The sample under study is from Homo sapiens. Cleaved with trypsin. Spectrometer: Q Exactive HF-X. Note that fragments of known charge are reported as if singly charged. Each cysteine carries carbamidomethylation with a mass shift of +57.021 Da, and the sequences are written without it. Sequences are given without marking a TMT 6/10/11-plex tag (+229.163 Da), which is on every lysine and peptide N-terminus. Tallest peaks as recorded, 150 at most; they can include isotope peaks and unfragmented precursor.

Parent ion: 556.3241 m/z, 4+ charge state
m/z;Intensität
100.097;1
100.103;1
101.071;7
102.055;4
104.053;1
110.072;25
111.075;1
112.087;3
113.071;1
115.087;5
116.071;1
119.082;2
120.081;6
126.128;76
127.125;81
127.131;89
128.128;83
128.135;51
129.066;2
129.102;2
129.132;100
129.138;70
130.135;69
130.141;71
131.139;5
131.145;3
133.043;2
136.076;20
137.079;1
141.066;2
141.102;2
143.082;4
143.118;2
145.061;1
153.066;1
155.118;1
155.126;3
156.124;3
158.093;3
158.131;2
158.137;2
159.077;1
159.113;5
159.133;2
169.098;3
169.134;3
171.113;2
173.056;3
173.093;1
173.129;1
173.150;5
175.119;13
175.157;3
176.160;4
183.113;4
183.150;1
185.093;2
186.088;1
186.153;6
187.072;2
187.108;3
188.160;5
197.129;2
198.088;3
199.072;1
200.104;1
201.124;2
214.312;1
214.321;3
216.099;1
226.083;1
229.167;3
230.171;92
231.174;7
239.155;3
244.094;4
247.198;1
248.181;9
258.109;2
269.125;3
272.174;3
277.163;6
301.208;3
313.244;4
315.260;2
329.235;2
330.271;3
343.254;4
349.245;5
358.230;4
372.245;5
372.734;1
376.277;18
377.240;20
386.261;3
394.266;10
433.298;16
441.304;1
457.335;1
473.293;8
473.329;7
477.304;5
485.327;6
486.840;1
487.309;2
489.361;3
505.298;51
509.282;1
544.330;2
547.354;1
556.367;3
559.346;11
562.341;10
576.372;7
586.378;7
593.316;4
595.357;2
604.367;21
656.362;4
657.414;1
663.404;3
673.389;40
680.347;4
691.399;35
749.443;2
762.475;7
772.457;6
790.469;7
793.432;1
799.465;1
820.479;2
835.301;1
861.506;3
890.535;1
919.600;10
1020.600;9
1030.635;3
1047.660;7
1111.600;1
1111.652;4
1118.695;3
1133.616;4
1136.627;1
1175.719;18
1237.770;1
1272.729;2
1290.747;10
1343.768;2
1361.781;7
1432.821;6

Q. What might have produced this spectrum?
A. FQVSVAADGAQKEGK (99%)

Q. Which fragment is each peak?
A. y(1) = 376.277 | y(2) = 433.298 | y(3) = 562.341 | y(4) = 919.600 | y(5) = 1047.660 | y(6) = 1118.695 | y(7) = 1175.719 | y(8) = 1290.747 | y(9) = 1361.781 | y(10) = 1432.821 | b(1) = 377.240 | b(2) = 505.298 | b(3) = 604.367 | b(4) = 691.399 | b(5) = 790.469 | b(6) = 861.506 | y(3)-H2O = 544.330 | y(5)-NH3 = 1030.635 | y(8)-H2O = 1272.729 | y(9)-H2O = 1343.768 | b(4)-H2O = 673.389 | b(5)-H2O = 772.457 | a(1) = 349.245 | a(2) = 477.304 | a(3) = 576.372 | a(4) = 663.404 | a(5) = 762.475 | internal-AA-CO = 115.087 | internal-GA = 129.066 | internal-AA = 143.082 | internal-VA-CO = 143.118 | internal-DG-CO = 145.061 | internal-AD-CO = 159.077 | internal-VS-CO = 159.113 | internal-VS-H2O = 169.098 | internal-VA = 171.113 | internal-DG = 173.056 | internal-AD = 187.072 | internal-VS = 187.108 | internal-AQ = 200.104 | internal-ADG = 244.094 | internal-AAD = 258.109 | internal-KE = 487.309 | imm. Q = 101.071 | imm. E = 102.055 | imm. F = 120.081 | whole tag = 230.171 | reporter ion = 126.128 | reporter ion = 127.125 | reporter ion = 127.131 | reporter ion = 128.128 | reporter ion = 128.135 | reporter ion = 129.132 | reporter ion = 129.138 | reporter ion = 130.135 | reporter ion = 130.141 | reporter ion = 131.139 | reporter ion = 131.145 | whole tag 13C = 231.174